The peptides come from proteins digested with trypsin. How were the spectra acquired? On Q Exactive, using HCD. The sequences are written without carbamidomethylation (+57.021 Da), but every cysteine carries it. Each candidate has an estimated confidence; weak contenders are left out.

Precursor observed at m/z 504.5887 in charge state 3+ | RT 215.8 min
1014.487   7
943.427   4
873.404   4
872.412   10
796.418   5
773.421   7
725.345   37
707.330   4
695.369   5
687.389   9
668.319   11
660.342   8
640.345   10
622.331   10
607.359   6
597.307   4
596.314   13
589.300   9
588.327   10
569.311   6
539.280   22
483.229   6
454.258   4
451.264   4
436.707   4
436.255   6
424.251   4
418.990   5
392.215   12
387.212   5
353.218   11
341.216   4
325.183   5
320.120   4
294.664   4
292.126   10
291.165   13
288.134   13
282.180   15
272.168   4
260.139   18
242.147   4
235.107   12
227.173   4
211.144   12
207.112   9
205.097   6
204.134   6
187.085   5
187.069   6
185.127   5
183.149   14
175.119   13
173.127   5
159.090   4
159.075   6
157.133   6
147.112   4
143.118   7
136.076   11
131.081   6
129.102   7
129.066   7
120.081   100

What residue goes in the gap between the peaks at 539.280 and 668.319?
The residue matching the gap of 129.039 is glutamate (E), residue mass 129.043.

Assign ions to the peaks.
147.112 (y1) | 204.134 (y2) | 291.165 (y3) | 392.215 (y4) | 539.280 (y5) | 668.319 (y6) | 725.345 (y7) | 872.412 (y8) | 436.707 (y8(2+)) | 1014.487 (y10) | 288.134 (b2) | 569.311 (b5) | 640.345 (b6) | 129.102 (y1-18) | 707.330 (y7-18) | 622.331 (b6-18) | 260.139 (a2) | 157.133 (int(LA-28)) | 159.075 (int(GE-28)) | 183.149 (int(PL-28)) | 185.127 (int(LA)) | 187.069 (int(GE)) | 205.097 (int(FG)) | 211.144 (int(PL)) | 282.180 (int(PLA)) | 353.218 (int(PLAA)) | 120.081 (immonium F) | 159.090 (immonium W)

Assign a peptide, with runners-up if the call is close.
TWPLAAFGEFTSGK
Reliability: 0.99